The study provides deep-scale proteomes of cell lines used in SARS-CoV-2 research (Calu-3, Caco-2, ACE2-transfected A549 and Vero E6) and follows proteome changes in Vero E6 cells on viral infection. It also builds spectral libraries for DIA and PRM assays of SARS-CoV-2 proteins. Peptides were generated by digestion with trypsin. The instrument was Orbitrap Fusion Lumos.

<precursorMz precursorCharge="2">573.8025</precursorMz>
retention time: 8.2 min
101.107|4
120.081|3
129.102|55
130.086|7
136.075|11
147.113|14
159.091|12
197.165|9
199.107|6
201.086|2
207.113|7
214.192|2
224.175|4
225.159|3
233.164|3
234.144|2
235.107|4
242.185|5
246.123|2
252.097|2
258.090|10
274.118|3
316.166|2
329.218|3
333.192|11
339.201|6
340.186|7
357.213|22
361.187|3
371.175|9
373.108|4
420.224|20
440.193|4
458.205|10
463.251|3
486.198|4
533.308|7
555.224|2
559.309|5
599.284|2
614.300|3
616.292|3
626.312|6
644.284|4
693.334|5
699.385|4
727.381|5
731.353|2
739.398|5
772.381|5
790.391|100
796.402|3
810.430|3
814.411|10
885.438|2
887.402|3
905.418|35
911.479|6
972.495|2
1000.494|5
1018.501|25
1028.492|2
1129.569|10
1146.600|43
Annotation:
| m/z | ion |
|---|---|
| 147.11 | y1 +K |
| 333.19 | y2 +W |
| 420.22 | y3 +S |
| 533.31 | y4 +I |
| 693.33 | y5 +C[Carbamidomethyl] |
| 790.39 | y6 +P |
| 905.42 | y7 +D |
| 1018.50 | y8 +L |
| 242.19 | b2 +KL |
| 357.21 | b3 +D |
| 614.30 | b5 +PC[Carbamidomethyl] |
| 727.38 | b6 +I |
| 814.41 | b7 +S |
| 1000.49 | b8 +W |
| 129.10 | y1-H2O |
| 130.09 | y1-NH3 |
| 316.17 | y2-NH3 |
| 772.38 | y6-H2O |
| 887.40 | y7-H2O |
| 224.18 | b2-H2O |
| 225.16 | b2-NH3 |
| 339.20 | b3-H2O |
| 340.19 | b3-NH3 |
| 796.40 | b7-H2O |
| 101.11 | a1 |
| 214.19 | a2 |
| 329.22 | a3 |
| 699.39 | a6 |
| 972.50 | a8 |
| 1146.60 | precursor |
| 246.12 | SW-CO internal |
| 258.09 | PC[Carbamidomethyl] internal |
| 274.12 | SW internal |
| 371.18 | PC[Carbamidomethyl]I internal |
| 458.21 | PC[Carbamidomethyl]IS internal |
| 486.20 | LDPC[Carbamidomethyl] internal |
| 644.28 | PC[Carbamidomethyl]ISW internal |
| 159.09 | imm. W |
Suggested sequence: KLDPC[Carbamidomethyl]ISWK
P(correct): 99%
Competing matches: none
Modified residues: carbamidomethylation on C5 | Precursor error: +0.1 ppm | Explained intensity: 81% | Cleavages seen: 8 of 8 | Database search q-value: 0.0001 | Measured neutral mass: 1145.590 Da